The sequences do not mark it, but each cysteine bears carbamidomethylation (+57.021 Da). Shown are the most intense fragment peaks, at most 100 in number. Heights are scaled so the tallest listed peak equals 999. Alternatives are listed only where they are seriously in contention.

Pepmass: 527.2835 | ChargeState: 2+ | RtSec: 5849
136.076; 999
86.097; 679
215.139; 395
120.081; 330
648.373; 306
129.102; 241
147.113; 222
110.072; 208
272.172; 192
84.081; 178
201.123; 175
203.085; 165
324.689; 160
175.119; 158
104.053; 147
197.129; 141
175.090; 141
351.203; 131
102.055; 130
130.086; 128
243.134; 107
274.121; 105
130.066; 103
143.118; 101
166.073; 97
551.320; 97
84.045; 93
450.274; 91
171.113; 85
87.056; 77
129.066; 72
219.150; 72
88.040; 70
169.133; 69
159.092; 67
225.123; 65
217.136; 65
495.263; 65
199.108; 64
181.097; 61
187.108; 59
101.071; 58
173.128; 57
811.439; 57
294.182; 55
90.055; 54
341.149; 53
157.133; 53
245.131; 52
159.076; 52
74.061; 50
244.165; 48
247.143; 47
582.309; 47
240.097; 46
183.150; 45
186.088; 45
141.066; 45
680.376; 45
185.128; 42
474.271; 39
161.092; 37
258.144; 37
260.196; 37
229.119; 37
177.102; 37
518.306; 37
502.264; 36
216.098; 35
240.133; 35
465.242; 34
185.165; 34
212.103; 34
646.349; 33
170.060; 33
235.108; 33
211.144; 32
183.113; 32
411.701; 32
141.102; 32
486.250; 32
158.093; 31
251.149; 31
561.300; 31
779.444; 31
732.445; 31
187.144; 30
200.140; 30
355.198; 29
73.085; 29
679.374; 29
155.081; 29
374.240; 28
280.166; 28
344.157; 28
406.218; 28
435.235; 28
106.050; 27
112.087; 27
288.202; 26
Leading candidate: ELYPTVGFK (confident)
Formula: C51H76N10O14 | Calculated mass: 1052.5542 Da | Precursor mass error: -1.7 ppm | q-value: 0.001 | Protein: B30.2/SPRY domain-containing protein (gid-1, Q9XWK4) | Residues: 193-201 | Precursor neutral mass: 1052.552 Da | Residues the ladder does not order: E1-L2
Ion assignments: imm. T (74.061), imm. E-H2O (84.045), imm. K-NH3 (84.081), imm. L/I (86.097), a1 (102.055), imm. F (120.081), y1-H2O (129.102), y1-NH3 (130.086), imm. Y (136.076), y1 (147.113), PT-CO internal (171.113), TV-CO internal (173.128), PT-H2O internal (181.097), TV-H2O internal (183.113), PT internal (199.108), TV internal (201.123), a2 (215.139), b2-H2O (225.123), TVG-H2O internal (240.133), b2 (243.134), TVG internal (258.144), y2 (294.182), y6(2+) (324.689), y3 (351.203), PTVG internal (355.198), y7(2+) (406.218), y4 (450.274), PTVGF internal (502.264), y5 (551.320), y6 (648.373), y7 (811.439)

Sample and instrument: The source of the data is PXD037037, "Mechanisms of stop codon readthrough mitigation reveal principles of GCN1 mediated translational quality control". Species in the dataset: Caenorhabditis elegans and Homo sapiens. Digestion enzyme: trypsin. The spectra come from Q Exactive HF, and fragmentation was by HCD.